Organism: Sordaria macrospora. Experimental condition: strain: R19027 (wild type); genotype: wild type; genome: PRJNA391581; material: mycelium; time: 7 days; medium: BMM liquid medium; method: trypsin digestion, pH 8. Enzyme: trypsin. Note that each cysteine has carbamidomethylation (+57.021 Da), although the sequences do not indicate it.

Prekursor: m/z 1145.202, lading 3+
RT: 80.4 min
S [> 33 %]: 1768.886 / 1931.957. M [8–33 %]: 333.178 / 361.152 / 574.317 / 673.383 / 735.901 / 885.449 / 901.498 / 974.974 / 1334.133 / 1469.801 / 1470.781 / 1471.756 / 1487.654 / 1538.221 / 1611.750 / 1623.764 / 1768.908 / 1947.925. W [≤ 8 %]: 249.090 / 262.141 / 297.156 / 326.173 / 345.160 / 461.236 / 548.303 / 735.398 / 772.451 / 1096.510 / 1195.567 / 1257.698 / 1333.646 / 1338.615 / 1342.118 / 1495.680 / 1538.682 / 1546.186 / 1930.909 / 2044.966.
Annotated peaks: 262.14 y2 +DK, 333.18 y3 +A, 461.24 y4 +Q, 574.32 y5 +L, 673.38 y6 +V, 772.45 y7 +V, 901.50 y8 +E, 1257.70 y11 +KEV, 1469.80 y13 +PD, 735.40 y13 2+, 1768.89 y16 +PSD, 1931.96 y17 +Y, 361.15 b3 +NVM(ox), 297.16 b3-CH4SO, 249.09 M(ox)T internal
Ranking:
1. NVM(ox)TGSYNNNFMIYPSDPDKEVEVVLQADK, probability 0.60
2. NVMTGSYNNNFM(ox)IYPSDPDKEVEVVLQADK, probability 0.30
Taxon: Sordaria macrospora